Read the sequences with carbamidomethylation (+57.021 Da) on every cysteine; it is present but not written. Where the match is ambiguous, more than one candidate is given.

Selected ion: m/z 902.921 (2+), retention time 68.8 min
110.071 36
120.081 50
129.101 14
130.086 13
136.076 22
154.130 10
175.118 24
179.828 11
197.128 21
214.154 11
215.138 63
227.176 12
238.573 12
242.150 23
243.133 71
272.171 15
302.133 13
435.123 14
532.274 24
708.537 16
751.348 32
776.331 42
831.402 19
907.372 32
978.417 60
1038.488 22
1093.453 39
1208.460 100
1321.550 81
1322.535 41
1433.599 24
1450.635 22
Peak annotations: 175.118 (y1 +R); 532.274 (y4 +DEL); 776.331 (y6 +ED); 907.372 (y7 +M); 978.417 (y8 +A); 1093.453 (y9 +D); 1208.460 (y10 +D); 1321.550 (y11 +L); 243.133 (b2 +EL); 215.138 (a2); 214.154 (int IQ-28); 227.176 (int LI); 242.150 (int IQ)
Best match: ELIQLDDAMEDDELR
Estimated probability: 0.99
Mods: none
Theoretical neutral mass: 1803.8197 Da
Share of listed intensity explained: 59%
Backbone bonds with an ion: 9 of 14
From protein: GPN-loop GTPase 3 (552648, A0A7M7GNM9)
Observed mass: 1803.827 Da

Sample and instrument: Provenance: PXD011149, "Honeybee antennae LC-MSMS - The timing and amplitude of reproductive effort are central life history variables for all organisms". Species of origin: Apis mellifera. Digestion protease: trypsin. The data come from Q Exactive.